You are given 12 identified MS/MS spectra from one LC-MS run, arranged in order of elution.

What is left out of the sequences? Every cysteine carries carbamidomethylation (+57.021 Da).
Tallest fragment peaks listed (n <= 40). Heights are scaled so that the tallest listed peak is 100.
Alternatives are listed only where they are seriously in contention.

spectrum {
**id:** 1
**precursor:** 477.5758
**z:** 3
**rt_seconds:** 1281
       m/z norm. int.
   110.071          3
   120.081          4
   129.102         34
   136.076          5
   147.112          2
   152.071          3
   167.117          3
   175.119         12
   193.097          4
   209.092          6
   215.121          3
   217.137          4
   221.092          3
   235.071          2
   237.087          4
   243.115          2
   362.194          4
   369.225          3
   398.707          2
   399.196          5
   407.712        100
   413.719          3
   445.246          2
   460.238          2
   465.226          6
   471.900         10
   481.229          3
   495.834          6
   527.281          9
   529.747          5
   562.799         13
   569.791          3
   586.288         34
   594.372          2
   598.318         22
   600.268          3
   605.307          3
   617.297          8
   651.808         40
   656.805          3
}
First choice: KMLEDPQERER, confident, 99%
Formula: C58H99N19O21S
Theoretical neutral mass: 1429.6984 Da
Bond coverage: 6 of 10
Protein: Probable ATP-dependent RNA helicase DDX23 (DDX23, Q9BUQ8)
Order not shown by the fragments: P6-E10
Peaks accounted for: y1 at 175.119, b2-17 at 243.115, y6-18^2 at 398.707, y6-17^2 at 399.196, y6^2 at 407.712, y7^2 at 465.226, parent-17^3 at 471.900, y8^2 at 529.747, y9^2 at 586.288, b5-17 at 600.268, b5 at 617.297, y10^2 at 651.808

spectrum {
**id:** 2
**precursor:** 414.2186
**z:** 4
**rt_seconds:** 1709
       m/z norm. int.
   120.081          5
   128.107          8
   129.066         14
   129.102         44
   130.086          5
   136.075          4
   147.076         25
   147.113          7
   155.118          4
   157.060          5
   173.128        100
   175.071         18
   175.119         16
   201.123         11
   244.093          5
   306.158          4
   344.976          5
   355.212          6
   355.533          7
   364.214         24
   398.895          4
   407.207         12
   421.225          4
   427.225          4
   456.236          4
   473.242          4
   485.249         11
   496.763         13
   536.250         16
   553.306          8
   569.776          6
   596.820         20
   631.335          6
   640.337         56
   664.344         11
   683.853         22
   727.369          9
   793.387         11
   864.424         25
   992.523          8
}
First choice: TVSSSSLKAEKETMR, confident, 99%
Formula: C67H120N20O26S
Theoretical neutral mass: 1652.8403 Da
Bond coverage: 13 of 14
Protein: CWF19-like protein 2 (CWF19L2, Q2TBE0)
Order not shown by the fragments: T1-V2
Peaks accounted for: int SS-28 at 147.076, int SS-18 at 157.060, a2 at 173.128, int SS at 175.071, y1 at 175.119, b2 at 201.123, y2 at 306.158, y3 at 407.207, y11^3 at 427.225, y12^3 at 456.236, y13^3 at 485.249, y8^2 at 496.763, y4 at 536.250, y9^2 at 553.306, y10^2 at 596.820, y11-18^2 at 631.335, y11^2 at 640.337, y5 at 664.344, y12^2 at 683.853, y13^2 at 727.369, y6 at 793.387, y7 at 864.424, y8 at 992.523

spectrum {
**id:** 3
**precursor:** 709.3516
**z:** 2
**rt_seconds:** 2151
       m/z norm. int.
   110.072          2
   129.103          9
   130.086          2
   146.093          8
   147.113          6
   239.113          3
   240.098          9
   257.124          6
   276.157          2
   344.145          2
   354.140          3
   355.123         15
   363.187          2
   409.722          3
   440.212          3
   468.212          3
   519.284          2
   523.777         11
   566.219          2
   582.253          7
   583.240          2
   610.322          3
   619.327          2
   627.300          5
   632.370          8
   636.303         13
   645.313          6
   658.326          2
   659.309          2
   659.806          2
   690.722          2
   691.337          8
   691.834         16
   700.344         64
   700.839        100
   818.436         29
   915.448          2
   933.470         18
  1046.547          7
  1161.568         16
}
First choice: QQDLDGELRSEK, confident, 99%
Formula: C57H96N18O24
Theoretical neutral mass: 1416.6845 Da
Bond coverage: 10 of 11
Protein: Cell division cycle 5-like protein (CDC5L, Q99459)
Order not shown by the fragments: G6-E7
Peaks accounted for: y1-18 at 129.103, y1-17 at 130.086, y1 at 147.113, b2-18 at 239.113, b2-17 at 240.098, b2 at 257.124, y2 at 276.157, int DLD at 344.145, b3-18 at 354.140, b3-17 at 355.123, y3 at 363.187, y7^2 at 409.722, b4-17 at 468.212, y4 at 519.284, y9^2 at 523.777, b5-18 at 582.253, b5-17 at 583.240, b11-18^2 at 627.300, y5 at 632.370, b11^2 at 636.303, y11^2 at 645.313, parent-18^2 at 700.344, parent-17^2 at 700.839, y7 at 818.436, y8-18 at 915.448, y8 at 933.470, y9 at 1046.547, y10 at 1161.568

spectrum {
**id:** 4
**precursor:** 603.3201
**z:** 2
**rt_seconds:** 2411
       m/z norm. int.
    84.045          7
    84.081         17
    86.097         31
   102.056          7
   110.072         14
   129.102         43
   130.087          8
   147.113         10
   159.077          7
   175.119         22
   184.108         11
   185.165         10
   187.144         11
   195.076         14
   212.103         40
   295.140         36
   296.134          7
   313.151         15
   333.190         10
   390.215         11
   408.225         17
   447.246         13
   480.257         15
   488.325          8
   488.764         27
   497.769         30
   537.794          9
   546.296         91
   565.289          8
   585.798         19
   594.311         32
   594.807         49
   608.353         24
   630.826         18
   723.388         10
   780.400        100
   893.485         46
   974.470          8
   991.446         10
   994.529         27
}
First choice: NPTIGDKFASR, confident, 99%
Formula: C52H84N16O17
Theoretical neutral mass: 1204.6200 Da
Bond coverage: 8 of 10
Protein: DNA-directed RNA polymerase I subunit RPA2 (POLR1B, Q9H9Y6)
Order not shown by the fragments: G5-D6, A9-S10
Peaks accounted for: Imm-K-17 at 84.081, Imm-L/I at 86.097, int AS at 159.077, y1 at 175.119, a2 at 184.108, b2-17 at 195.076, b2 at 212.103, b3-18 at 295.140, b3 at 313.151, y3 at 333.190, b4-18 at 408.225, y8^2 at 447.246, y4 at 480.257, y9-18^2 at 488.764, y9^2 at 497.769, y10^2 at 546.296, parent-18^2 at 594.311, parent-17^2 at 594.807, y5 at 608.353, y7 at 780.400, y8 at 893.485, y9 at 994.529

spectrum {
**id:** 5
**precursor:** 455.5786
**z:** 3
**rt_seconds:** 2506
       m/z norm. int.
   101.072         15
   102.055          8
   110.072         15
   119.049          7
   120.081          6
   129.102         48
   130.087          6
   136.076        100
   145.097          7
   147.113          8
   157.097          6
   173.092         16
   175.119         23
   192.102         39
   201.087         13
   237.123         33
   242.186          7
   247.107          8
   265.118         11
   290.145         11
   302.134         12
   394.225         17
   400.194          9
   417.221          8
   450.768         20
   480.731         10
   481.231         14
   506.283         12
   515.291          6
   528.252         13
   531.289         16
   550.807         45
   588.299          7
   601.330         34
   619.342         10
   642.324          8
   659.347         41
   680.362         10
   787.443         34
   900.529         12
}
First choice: YTAEIKQNLER, confident, 99%
Formula: C59H97N17O20
Theoretical neutral mass: 1363.7096 Da
Bond coverage: 8 of 10
Protein: Pre-mRNA-splicing factor SYF2 (SYF2, O95926)
Order not shown by the fragments: N8-E10
Peaks accounted for: Imm-Q at 101.072, Imm-E at 102.055, Imm-Y at 136.076, int TA-28 at 145.097, int TA at 173.092, y1 at 175.119, int AE at 201.087, a2 at 237.123, int IK at 242.186, b2-18 at 247.107, b2 at 265.118, int TAE at 302.134, y6^2 at 394.225, y7^2 at 450.768, y8-18^2 at 506.283, y8^2 at 515.291, y4 at 531.289, y9^2 at 550.807, y10^2 at 601.330, y5-17 at 642.324, y5 at 659.347, y6 at 787.443, y7 at 900.529

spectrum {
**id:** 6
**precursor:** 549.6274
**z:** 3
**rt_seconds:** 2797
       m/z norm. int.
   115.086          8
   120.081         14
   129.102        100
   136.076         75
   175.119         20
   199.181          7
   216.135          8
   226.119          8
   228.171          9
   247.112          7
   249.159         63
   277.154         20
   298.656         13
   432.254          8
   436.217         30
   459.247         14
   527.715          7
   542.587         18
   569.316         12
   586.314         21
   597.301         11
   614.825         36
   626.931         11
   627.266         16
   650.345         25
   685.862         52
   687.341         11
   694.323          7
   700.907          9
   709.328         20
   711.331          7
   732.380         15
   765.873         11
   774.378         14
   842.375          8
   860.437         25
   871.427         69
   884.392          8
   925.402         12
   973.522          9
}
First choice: YLAAGPTIQYHKER, confident, 99%
Formula: C75H115N21O21
Theoretical neutral mass: 1645.8576 Da
Bond coverage: 10 of 13
Protein: Vang-like protein 2 (VANGL2, Q9ULK5)
Order not shown by the fragments: Y1-L2, P6-T7, K12-E13
Peaks accounted for: Imm-Y at 136.076, y1 at 175.119, int AGP at 226.119, a2 at 249.159, b2 at 277.154, y3 at 432.254, y4 at 569.316, y9^2 at 586.314, y10^2 at 614.825, y11^2 at 650.345, y12^2 at 685.862, y5 at 732.380, y6 at 860.437, y7 at 973.522

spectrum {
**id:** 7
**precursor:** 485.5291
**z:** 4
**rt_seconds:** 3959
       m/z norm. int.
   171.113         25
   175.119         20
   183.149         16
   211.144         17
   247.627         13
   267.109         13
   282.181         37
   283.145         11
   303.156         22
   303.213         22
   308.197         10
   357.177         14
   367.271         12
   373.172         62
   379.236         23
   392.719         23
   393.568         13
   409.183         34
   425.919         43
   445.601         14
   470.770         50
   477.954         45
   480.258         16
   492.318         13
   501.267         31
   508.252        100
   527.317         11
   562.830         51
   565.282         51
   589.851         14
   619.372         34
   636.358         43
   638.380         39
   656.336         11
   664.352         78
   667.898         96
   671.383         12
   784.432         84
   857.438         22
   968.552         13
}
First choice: HEAAVPPLAIPSARPEKR, confident, 99%
Formula: C86H143N27O24
Theoretical neutral mass: 1938.0799 Da
Bond coverage: 10 of 17
Protein: Zinc finger CCCH domain-containing protein 14 (ZC3H14, Q6PJT7)
Order not shown by the fragments: H1-E2, P11-E16
Peaks accounted for: int AV at 171.113, y1 at 175.119, int PL-28 at 183.149, int PL at 211.144, b2 at 267.109, int PLA at 282.181, b6^2 at 303.156, y2 at 303.213, int PPL at 308.197, int PPLA at 379.236, b4 at 409.183, y12^3 at 445.601, y8^2 at 470.770, y13^3 at 477.954, a5 at 480.258, int PPLAI at 492.318, b5 at 508.252, y9^2 at 527.317, y10^2 at 562.830, y11^2 at 619.372, y12^2 at 667.898

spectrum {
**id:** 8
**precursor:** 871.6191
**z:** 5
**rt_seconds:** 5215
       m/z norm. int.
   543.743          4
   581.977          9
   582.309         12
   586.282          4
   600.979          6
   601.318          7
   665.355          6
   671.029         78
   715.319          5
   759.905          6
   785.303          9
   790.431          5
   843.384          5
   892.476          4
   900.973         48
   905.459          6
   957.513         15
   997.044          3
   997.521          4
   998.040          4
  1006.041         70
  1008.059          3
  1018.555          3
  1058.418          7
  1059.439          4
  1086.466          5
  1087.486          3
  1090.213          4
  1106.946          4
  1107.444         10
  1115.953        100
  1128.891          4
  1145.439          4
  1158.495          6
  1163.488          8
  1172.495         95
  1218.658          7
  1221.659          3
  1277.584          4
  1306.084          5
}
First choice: KGAAEEEQQDSGSEPRGDEDDIPLGPQSNVSLLDQHQHLK, fairly confident, 90%
Formula: C180H285N55O71
Theoretical neutral mass: 4353.0381 Da
Bond coverage: 13 of 39
Protein: Probable ATP-dependent RNA helicase DDX41 (DDX41, Q9UJV9)
Order not shown by the fragments: K1-E6, Q9-D10, S11-D21, P26-Q27, S28-V30, S31-L33, Q35-K40
Peaks accounted for: b10^2 at 543.743, y15^3 at 581.977, y15^3+i at 582.309, b6 at 586.282, y16^3 at 600.979, y10-17^2 at 601.318, y18^3 at 671.029, b7 at 715.319, y13^2 at 759.905, y6 at 790.431, b8 at 843.384, y16^2 at 900.973, y7 at 905.459, y17^2 at 957.513, y18-18^2 at 997.044, y18-17^2 at 997.521, y18^2 at 1006.041, b10 at 1086.466, b21-18^2 at 1106.946, b21-17^2 at 1107.444, b21^2 at 1115.953, b22-18^2 at 1163.488, b22^2 at 1172.495, y10 at 1218.658, b25^2 at 1306.084

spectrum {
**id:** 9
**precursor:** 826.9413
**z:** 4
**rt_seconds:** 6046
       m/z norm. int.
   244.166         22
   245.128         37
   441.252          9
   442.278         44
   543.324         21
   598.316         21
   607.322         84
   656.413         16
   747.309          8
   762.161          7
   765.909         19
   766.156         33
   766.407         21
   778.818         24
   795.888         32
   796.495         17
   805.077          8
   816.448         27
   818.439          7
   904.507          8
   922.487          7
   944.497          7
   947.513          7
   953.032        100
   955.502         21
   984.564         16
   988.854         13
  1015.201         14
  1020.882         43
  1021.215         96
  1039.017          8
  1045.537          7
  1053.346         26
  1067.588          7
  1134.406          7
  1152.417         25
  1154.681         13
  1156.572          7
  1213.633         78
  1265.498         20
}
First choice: PFPVTTQGSQQTQPPQKHYGITSPISLAAPK, fairly confident, 90%
Formula: C149H234N40O45
Theoretical neutral mass: 3303.7252 Da
Bond coverage: 9 of 30
Protein: Poly(A) polymerase alpha (PAPOLA, P51003)
Order not shown by the fragments: P1-F2, P3-V4, T5-Q11, T12-Q13, P15-Y19, G20-I21, T22-S23, P24-A29, P30-K31
Peaks accounted for: y2 at 244.166, b2 at 245.128, b4 at 441.252, y29^4 at 765.909, y29^4+i at 766.156, y29^4+2i at 766.407, y8 at 796.495, y17^2 at 904.507, y18^2 at 953.032, y27^3 at 955.502, y10 at 984.564, y29^3 at 1020.882, y29^3+i at 1021.215, y20^2 at 1067.588, y12 at 1154.681
Another precursor seems to contribute: SSSSESEDEDVIPATQCLTPGIR, charge 3, m/z 826.72; its peaks: y4 at 442.278, y5 at 543.324, y6 at 656.413, y8 at 944.497, b10 at 1053.346, b11 at 1152.417, y11 at 1213.633, b12 at 1265.498

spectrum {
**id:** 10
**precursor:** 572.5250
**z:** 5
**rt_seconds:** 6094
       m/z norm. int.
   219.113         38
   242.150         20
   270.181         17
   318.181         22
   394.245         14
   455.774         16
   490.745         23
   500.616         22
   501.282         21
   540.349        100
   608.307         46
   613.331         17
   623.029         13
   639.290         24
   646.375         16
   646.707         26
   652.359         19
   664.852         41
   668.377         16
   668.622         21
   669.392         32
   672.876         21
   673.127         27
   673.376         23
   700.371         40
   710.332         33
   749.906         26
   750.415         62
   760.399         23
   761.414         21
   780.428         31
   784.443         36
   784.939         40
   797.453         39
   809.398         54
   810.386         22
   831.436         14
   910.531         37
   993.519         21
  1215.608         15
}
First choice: AVEMHAAVIAAVKPLSSSSVLQEPPAKK, fairly confident, 90%
Formula: C127H216N34O38S
Theoretical neutral mass: 2857.5735 Da
Bond coverage: 10 of 27
Protein: Zinc finger CCCH domain-containing protein 11A (ZC3H11A, O75152)
Order not shown by the fragments: A1-A6, I9-A10, A11-K13, P14-L15, S16-V20, P24-K28
Peaks accounted for: int LQ at 242.150, int PPAK at 394.245, y8^2 at 455.774, b15^3 at 501.282, y5 at 540.349, b6 at 639.290, b13^2 at 646.375, y6-17 at 652.359, y6 at 669.392, b7 at 710.332, y7-17 at 780.428, y15^2 at 784.443, y15^2+i at 784.939, y7 at 797.453, b8 at 809.398, y8 at 910.531, b10 at 993.519

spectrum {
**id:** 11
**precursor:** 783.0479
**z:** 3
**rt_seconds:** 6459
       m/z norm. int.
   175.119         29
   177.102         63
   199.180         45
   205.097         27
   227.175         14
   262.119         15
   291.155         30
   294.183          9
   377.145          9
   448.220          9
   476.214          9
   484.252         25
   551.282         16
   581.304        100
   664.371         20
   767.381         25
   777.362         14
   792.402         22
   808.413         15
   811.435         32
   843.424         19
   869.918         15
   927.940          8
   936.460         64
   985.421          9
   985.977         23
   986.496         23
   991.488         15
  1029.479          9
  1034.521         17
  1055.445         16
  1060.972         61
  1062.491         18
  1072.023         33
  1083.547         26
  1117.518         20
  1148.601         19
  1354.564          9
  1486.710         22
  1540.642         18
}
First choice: GFGDVGEAKGGSTTGSQFLEQFK, confident, 99%
Formula: C103H155N27O36
Theoretical neutral mass: 2346.1128 Da
Bond coverage: 12 of 22
Protein: Ubiquitin-associated protein 2-like (UBAP2L, Q14157)
Order not shown by the fragments: G1-F2, G6-E7, A8-K9, G10-S12, G15-Q17, E20-Q21, F22-K23
Peaks accounted for: a2 at 177.102, b2 at 205.097, b3 at 262.119, y2 at 294.183, b4 at 377.145, a5 at 448.220, b5 at 476.214, y4 at 551.282, y5 at 664.371, parent-17^3 at 777.362, y6 at 811.435, y16^2 at 843.424, y18-17^2 at 927.940, y18^2 at 936.460, b12 at 1062.491, y21^2 at 1072.023, y9 at 1083.547, y14 at 1486.710

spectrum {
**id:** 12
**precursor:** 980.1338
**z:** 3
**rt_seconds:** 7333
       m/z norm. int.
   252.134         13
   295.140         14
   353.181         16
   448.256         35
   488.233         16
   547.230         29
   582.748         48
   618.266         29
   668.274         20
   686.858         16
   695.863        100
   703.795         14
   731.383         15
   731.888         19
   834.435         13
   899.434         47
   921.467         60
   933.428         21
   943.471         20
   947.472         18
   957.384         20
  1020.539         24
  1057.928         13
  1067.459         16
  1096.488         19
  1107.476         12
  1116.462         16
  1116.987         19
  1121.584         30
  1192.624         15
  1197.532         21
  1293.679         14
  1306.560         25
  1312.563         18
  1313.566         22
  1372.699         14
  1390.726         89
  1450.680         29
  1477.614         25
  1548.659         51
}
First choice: [Carbamyl]-M[Oxidation]AEPPSPVHCVAAAAPTATVSEKEPFGK, fairly confident, 90%
Formula: C127H200N34O42S2
Theoretical neutral mass: 2937.4001 Da
Bond coverage: 9 of 27
Protein: Lysine-specific demethylase RSBN1L (RSBN1L, Q6PCB5)
Order not shown by the fragments: M1-A14, E22-E24, P25-K28
Peaks accounted for: y4 at 448.256, y13-18^2 at 686.858, y13^2 at 695.863, y14^2 at 731.383, y14^2+i at 731.888, y7 at 834.435, y8 at 921.467, y9 at 1020.539, y10 at 1121.584, y11 at 1192.624, y12 at 1293.679, y13-18 at 1372.699, y13 at 1390.726

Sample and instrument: Origin (species): Homo sapiens. The sample: strain: HEK293T; material: cells. Digestion protease: trypsin. Ions fragmented via HCD.